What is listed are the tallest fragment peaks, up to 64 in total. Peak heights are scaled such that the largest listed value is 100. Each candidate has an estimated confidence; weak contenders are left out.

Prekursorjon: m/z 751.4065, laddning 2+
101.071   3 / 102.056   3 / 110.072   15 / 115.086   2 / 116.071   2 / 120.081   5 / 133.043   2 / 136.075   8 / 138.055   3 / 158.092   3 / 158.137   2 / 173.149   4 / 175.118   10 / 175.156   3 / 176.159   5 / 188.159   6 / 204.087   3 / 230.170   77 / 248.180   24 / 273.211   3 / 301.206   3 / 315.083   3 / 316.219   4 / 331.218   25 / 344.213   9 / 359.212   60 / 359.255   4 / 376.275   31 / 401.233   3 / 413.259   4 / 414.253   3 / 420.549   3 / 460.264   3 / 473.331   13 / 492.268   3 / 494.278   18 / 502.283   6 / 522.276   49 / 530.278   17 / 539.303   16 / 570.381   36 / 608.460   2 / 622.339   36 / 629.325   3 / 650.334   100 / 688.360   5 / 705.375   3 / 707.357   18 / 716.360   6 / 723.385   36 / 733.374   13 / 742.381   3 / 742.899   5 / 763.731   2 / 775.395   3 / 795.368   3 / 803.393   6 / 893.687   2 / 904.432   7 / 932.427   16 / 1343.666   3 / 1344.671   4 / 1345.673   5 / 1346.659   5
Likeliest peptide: [+229.1629]-NGEWSEPPK[+229.1629]
P(correct): 99%
PTMs: a TMT 6/10/11-plex tag on the N-terminus and a TMT 6/10/11-plex tag on K9
Error: +0.4 ppm
Intensity explained: 32%
Bonds covered: 8 of 8
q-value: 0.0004
Neutral mass: 1500.798 Da
Order not shown by the fragments: none
Peak assignments:
102.056 → imm. E
230.170 → tag ion
316.219 → a1
344.213 → b1
359.255 → y1-NH3
376.275 → y1
401.233 → b2
473.331 → y2
502.283 → a3
530.278 → b3
570.381 → y3
688.360 → a4
716.360 → b4
742.899 → precursor-NH3^2
775.395 → a5
803.393 → b5
904.432 → a6
932.427 → b6

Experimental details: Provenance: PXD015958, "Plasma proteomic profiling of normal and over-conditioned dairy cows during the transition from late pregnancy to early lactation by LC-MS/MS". The sample was prepared from Bos taurus. Sample details: strain: Holstein; material: blood plasma. Proteins were proteolysed with trypsin. Data were collected on Q Exactive Plus.